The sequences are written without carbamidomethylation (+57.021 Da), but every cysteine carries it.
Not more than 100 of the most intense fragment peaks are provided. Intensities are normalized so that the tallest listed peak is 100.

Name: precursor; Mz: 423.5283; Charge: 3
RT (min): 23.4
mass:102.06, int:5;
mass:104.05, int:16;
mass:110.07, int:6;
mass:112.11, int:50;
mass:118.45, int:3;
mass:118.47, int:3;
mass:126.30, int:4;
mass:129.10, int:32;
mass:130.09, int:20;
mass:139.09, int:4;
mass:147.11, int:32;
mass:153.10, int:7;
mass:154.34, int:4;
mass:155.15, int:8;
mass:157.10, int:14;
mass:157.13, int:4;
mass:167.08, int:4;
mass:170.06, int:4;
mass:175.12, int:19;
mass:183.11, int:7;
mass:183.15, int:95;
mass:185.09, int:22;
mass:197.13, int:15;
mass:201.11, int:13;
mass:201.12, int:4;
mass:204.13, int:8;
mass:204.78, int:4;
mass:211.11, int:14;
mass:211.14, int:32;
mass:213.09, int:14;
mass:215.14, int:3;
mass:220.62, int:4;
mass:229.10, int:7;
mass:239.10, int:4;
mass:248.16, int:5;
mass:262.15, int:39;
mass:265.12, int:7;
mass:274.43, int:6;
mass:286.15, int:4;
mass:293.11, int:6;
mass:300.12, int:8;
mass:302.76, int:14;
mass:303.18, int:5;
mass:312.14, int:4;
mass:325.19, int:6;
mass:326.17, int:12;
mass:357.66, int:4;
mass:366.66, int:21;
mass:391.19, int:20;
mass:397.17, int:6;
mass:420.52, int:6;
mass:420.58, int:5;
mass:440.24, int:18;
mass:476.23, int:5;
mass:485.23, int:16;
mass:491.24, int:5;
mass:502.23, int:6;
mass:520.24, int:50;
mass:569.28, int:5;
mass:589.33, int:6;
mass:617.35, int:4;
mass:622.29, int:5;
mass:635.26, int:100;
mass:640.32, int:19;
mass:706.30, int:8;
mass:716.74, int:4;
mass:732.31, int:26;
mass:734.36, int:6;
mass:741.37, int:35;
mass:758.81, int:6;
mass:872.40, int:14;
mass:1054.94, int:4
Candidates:
  PSDPMTAEHQR | 0.99
Formula: C51H81N17O19S
Precursor mass error: +1.2 ppm
Share of listed intensity explained: 22%
Backbone bonds with an ion: 9 of 10
Protein match: Bent, isoform F (bt, D1YSG0)
Location: 6446-6456
What each peak is: 175.12 y1 +R; 303.18 y2 +Q; 440.24 y3 +H; 220.62 y3^2; 569.28 y4 +E; 640.32 y5 +A; 741.37 y6 +T; 872.40 y7 +M; 485.23 y8^2 +P; 185.09 b2 +PS; 300.12 b3 +D; 397.17 b4 +P; 476.23 y8-18^2; 167.08 b2-18; 157.10 a2; 102.06 imm(E); 104.05 imm(M); 110.07 imm(H)

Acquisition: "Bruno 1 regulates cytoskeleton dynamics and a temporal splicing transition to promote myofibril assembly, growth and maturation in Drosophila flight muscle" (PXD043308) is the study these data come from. The sample was prepared from Drosophila melanogaster. Sample conditions: material: flight muscle. Enzyme used for proteolysis: trypsin. Fragmentation was carried out by HCD, with Q Exactive HF as the instrument.